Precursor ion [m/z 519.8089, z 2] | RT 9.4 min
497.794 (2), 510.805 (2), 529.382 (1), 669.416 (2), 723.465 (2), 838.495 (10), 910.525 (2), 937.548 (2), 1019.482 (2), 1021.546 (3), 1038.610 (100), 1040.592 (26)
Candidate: TVDGHLIRK
Est. probability: 0.90
Error: +4.9 ppm | Intensity explained: 76% | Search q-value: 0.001 | From protein: BLOC-3 complex member HPS1 (HPS1, Q92902) | Location: 124-132 | Precursor neutral mass: 1037.603 Da
Fragment ions: 510.81 -> p-H2O²⁺ | 529.38 -> y4 | 723.47 -> y6 | 838.50 -> y7 | 937.55 -> y8 | 1038.61 -> p

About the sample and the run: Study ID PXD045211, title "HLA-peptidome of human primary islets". Sample from Homo sapiens. The sample: material: pancreatic islets; clinical group: non-diabetic donor; treatment: none (untreated); extract: HLA class I-bound peptides (W6/32 immunoprecipitation). No protease was added before measurement. The experiment used timsTOF SCP as its mass spectrometer.